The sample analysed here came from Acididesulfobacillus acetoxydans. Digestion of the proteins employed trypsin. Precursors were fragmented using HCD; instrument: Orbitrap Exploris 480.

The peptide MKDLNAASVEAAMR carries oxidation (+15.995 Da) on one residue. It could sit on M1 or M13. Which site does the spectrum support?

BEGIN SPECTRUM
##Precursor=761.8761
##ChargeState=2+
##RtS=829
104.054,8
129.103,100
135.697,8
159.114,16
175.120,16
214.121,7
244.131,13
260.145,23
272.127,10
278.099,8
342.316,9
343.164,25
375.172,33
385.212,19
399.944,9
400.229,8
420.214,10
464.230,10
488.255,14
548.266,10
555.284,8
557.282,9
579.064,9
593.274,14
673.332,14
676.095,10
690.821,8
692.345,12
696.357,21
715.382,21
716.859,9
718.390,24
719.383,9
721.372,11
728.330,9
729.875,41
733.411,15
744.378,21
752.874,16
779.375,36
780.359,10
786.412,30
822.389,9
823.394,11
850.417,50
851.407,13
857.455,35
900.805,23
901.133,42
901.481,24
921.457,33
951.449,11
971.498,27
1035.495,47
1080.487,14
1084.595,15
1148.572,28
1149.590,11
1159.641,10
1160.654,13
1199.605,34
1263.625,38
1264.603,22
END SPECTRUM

The site that agrees with y8 at 850.417, y10 at 1035.495 and y12 at 1263.625 is M13 and not M1. M13 carries the modification: MKDLNAASVEAAM(+15.99)R.

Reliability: 0.99
Peaks accounted for:
  175.120 y1
  464.230 y4
  593.274 y5
  692.345 y6
  779.375 y7
  850.417 y8
  921.457 y9
  1035.495 y10
  1148.572 y11
  1263.625 y12
  696.357 y13(2+)
  260.145 b2
  375.172 b3
  488.255 b4
  673.332 b6
  744.378 b7
  715.382 y7-CH4SO
  786.412 y8-CH4SO
  857.455 y9-CH4SO
  971.498 y10-CH4SO
  1199.605 y12-CH4SO
  729.875 prec-CH4SO(2+)
  752.874 prec-H2O(2+)
  272.127 EAA internal
  343.164 DLN internal
  104.054 imm. M